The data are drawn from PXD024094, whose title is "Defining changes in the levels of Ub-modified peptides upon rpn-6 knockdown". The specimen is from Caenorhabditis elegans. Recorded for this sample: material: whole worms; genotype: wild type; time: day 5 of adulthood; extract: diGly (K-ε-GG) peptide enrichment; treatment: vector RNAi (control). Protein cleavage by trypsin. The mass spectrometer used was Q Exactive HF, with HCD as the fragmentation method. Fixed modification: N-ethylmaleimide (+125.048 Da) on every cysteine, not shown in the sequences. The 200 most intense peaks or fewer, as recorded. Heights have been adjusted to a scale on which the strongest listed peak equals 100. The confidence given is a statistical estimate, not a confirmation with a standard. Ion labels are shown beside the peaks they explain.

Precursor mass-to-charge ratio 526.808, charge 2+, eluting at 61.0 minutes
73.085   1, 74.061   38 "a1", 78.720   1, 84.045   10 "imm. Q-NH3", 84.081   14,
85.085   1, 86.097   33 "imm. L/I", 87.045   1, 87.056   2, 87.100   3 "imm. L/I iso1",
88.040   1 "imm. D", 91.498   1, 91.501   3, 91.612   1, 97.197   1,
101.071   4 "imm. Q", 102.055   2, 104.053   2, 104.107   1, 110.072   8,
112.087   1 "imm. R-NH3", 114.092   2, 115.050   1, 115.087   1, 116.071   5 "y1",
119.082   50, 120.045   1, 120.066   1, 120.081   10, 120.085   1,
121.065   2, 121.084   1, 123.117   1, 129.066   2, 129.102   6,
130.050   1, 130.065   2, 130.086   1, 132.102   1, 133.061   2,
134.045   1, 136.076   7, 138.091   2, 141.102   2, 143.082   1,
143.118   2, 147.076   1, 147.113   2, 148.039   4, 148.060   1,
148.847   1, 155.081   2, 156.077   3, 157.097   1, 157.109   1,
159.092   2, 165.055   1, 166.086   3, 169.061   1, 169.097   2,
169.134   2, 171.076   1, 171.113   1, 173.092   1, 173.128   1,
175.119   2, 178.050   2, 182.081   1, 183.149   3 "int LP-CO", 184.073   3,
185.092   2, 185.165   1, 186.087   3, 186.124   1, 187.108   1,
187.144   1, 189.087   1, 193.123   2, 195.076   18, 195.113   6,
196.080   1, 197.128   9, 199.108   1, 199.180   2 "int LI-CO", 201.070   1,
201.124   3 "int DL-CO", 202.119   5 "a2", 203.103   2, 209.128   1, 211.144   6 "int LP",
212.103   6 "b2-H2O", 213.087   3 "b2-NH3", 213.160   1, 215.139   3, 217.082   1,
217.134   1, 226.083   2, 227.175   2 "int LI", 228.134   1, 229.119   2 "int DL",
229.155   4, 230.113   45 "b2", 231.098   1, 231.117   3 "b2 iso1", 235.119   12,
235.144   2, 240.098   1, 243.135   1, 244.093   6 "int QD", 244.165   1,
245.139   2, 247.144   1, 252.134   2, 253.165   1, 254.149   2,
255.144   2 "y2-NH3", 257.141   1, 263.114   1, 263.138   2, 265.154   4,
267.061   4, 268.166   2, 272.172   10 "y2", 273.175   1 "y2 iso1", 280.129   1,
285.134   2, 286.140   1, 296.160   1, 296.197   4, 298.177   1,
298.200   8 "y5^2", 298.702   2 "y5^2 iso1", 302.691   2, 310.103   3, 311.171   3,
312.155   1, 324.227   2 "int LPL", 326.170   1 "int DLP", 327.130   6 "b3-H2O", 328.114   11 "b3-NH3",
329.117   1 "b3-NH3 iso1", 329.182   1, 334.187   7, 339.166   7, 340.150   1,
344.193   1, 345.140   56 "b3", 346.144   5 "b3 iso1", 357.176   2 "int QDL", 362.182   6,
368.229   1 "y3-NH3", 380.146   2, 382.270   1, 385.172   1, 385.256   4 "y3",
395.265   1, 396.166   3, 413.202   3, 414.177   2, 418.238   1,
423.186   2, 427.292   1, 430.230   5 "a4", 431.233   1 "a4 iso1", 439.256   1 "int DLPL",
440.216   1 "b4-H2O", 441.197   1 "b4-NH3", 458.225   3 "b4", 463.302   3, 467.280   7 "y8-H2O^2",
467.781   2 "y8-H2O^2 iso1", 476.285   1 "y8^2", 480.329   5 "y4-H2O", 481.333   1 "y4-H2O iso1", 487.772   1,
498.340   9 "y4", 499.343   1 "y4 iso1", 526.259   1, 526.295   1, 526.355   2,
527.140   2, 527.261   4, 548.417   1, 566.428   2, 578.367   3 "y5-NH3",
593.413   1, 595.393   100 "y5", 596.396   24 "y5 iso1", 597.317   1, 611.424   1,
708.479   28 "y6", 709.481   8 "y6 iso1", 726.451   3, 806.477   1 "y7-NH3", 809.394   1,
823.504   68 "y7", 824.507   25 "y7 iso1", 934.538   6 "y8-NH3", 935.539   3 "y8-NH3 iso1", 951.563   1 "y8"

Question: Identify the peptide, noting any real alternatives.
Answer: TQDLPLIRP
Match probability: 99%
Alternative assignments: none

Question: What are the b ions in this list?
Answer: b2, b3 and b4.

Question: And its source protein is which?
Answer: Vitellogenin-3 (vit-3, Q9N4J2), residues 473 to 481; the same sequence is also encoded elsewhere (other genes: 2).